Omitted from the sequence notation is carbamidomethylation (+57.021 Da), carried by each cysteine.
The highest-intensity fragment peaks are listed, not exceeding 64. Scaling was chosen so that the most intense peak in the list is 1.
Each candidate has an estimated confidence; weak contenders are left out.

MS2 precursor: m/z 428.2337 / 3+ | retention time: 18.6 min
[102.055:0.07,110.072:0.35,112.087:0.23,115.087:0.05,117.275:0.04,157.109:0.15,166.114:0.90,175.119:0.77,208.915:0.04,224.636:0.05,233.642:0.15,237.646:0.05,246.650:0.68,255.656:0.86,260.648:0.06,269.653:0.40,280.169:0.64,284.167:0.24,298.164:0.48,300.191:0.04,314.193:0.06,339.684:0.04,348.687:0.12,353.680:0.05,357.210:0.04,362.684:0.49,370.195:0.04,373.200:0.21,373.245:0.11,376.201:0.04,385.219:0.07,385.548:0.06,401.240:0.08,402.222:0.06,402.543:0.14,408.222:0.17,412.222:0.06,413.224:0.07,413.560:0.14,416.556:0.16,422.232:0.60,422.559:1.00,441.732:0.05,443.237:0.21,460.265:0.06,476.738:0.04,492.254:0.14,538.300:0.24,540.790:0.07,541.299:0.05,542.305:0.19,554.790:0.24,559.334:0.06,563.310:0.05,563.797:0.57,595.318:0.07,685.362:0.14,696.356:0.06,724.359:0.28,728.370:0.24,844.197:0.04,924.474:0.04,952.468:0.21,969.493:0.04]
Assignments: 102.055: a1, 110.072: imm H, 112.087: imm R-17, 157.109: y1-18, 166.114: y2^2, 175.119: y1, 260.648: b4-18^2, 269.653: b4^2, 280.169: y4^2, 298.164: b5^2, 300.191: b2, 314.193: y2-17, 353.680: b6-18^2, 362.684: b6^2, 373.200: y6^2, 373.245: a3, 385.219: y9^3, 401.240: b3, 412.222: b7^2, 422.232: p-18^3, 422.559: p-17^3, 441.732: y7^2, 443.237: y3-17, 460.265: y3, 476.738: b8^2, 492.254: y8^2, 538.300: b4, 542.305: y4-17, 554.790: b9^2, 559.334: y4, 595.318: b5, 724.359: b6, 728.370: y6-17, 924.474: a8, 952.468: b8
Candidate peptides:
  EK(+42.05)THGEVERR, probability 0.90
Modifications: trimethylation on K2; Theoretical neutral mass: 1281.6789 Da; Intensity explained: 68%; Bonds covered: 9 of 9; From protein: Transitional endoplasmic reticulum ATPase (VCP, P55072); Protein positions: 314-323; Protein's organism: Homo sapiens; Stretches of unproven order: none

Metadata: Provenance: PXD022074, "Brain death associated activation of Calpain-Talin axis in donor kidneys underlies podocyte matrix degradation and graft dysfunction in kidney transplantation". Sample source (organism): Homo sapiens. The sample: run type: fraction series; material: kidney cortex biopsy, pooled; fraction: gel slice 08. The proteins underwent trypsin digestion. Mass spectrometer: Q Exactive HF.